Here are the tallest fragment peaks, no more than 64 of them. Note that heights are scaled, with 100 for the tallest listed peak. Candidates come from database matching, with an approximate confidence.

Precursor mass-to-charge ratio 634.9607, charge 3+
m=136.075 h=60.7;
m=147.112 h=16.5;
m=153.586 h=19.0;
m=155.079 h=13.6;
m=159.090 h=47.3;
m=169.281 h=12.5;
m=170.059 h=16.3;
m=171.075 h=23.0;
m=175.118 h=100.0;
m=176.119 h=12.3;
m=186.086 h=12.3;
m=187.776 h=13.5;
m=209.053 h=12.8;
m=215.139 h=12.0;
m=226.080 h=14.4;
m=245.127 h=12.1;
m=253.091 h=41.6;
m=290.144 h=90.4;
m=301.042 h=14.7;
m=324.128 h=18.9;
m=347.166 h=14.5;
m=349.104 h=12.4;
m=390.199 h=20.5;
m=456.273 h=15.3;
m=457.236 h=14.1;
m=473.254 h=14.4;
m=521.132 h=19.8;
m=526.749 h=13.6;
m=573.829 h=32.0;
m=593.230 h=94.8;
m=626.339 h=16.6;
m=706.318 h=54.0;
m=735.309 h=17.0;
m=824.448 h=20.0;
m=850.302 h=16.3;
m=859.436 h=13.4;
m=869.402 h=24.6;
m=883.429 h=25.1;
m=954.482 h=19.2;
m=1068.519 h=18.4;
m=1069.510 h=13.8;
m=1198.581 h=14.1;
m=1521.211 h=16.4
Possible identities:
1) WLRPSEGGANELGMDDR: 0.99
Elemental formula: C79H123N25O28S; Mass error: -4.6 ppm; Explained intensity: 45%; Bonds covered: 8 of 16; Species: Nitrospira moscoviensis; Observed mass: 1901.860 Da
Ion assignments:
- 159.090: immonium W
- 175.118: y1
- 176.119: y1 iso1
- 186.086: int(AN)
- 290.144: y2
- 456.273: b3
- 593.230: y5
- 706.318: y6
- 883.429: b8
- 954.482: b9
- 1068.519: b10

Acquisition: Taxonomy: Nitrospira moscoviensis. Sample details: run type: fraction series; strain: M-1; genome: NZ_CP011801.1; material: cells; medium: NOB mineral salts medium with nitrite; setting: membrane bioreactor, steady state; extract: soluble protein fraction, high pH reversed-phase fractionated; fraction: high pH fraction 5. Cleavage enzyme: trypsin. Instrument for these spectra: Q Exactive.